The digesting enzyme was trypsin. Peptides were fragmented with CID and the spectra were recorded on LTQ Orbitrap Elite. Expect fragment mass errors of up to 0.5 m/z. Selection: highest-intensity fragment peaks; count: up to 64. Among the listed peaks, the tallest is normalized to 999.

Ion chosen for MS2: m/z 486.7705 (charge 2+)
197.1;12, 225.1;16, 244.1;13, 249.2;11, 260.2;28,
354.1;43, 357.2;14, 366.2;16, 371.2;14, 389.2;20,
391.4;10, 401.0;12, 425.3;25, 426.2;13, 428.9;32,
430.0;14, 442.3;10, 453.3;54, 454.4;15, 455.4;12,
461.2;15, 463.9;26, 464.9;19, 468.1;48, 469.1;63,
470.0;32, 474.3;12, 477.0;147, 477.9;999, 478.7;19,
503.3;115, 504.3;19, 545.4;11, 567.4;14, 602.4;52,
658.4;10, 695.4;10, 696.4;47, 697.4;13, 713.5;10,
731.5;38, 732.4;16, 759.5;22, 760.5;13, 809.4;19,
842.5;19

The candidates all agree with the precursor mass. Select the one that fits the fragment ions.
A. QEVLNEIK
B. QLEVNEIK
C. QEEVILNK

Answer: B

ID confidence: 99%
Interpreted peaks: 477.9 = parent-H2O++ | 503.3 = y4 | 453.3 = b4-NH3 | 602.4 = y5 | 696.4 = b6-NH3 | 354.1 = b3-NH3 | 731.5 = y6 | 260.2 = y2 | 504.3 = y4 isotope | 732.4 = y6 isotope | 454.4 = b4-NH3 isotope | 697.4 = b6-NH3 isotope